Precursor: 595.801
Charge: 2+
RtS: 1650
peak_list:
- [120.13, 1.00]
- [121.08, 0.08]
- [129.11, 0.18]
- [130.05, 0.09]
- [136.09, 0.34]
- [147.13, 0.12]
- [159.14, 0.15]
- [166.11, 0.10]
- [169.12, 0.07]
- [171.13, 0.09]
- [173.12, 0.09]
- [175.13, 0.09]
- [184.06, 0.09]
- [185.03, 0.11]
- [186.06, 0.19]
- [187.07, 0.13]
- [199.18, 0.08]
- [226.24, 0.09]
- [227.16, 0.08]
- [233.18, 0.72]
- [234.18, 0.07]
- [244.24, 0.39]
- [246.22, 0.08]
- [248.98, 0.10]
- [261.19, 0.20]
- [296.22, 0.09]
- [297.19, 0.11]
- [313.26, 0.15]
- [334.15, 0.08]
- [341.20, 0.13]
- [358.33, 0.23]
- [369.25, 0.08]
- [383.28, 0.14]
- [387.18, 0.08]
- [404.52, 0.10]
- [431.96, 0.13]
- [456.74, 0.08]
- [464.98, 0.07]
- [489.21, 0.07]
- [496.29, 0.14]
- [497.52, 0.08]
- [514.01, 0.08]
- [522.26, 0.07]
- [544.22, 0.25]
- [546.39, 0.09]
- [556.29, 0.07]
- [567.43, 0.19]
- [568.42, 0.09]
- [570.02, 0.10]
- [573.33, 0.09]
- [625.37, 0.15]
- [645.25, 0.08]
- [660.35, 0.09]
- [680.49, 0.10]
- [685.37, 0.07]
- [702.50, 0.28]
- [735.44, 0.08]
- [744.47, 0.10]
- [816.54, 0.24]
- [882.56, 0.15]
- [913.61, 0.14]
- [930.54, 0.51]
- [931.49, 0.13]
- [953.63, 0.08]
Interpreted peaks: 129.11 -> y_1-H2O, 147.13 -> y_1, 159.14 -> immonium W, 226.24 -> y_2-H2O, 233.18 -> a_2, 244.24 -> y_2, 261.19 -> b_2, 341.20 -> y_3-NH3, 358.33 -> y_3 or b_3-NH3, 489.21 -> b_4, 522.26 -> y_9(2+), 544.22 -> y_4, 546.39 -> b_5, 645.25 -> y_5, 685.37 -> y_6-NH3, 702.50 -> y_6, 816.54 -> y_7, 930.54 -> y_8, 931.49 -> y_8 M+1
Assignment: FLNNGTWNPK
Chance of being right: 99%
Calculated mass: 1189.5880 Da; Matched intensity: 41%; Bonds covered: 8 of 9; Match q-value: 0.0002; From protein: Threonine synthase (thrC, P57289); Measured neutral mass: 1189.587 Da; Residues whose order the peaks leave open: W7-N8

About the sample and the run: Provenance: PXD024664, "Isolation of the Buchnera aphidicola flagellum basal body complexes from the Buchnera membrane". Sample: Buchnera aphidicola str. APS (Acyrthosiphon pisum). Buchnera cells isolated from pea aphids, lysed (lysozyme, EDTA, Triton, DNase), pH 10, 5000g spins, 30,000g pellet in TET buffer; SDS-PAGE bands excised; C18 nanoLC-MS/MS on Orbitrap Fusion, HCD; SEQUEST/Proteome Discoverer. The digest was prepared with trypsin. The instrument in this experiment was Orbitrap Fusion. Fragment m/z values are accurate only to about 0.5.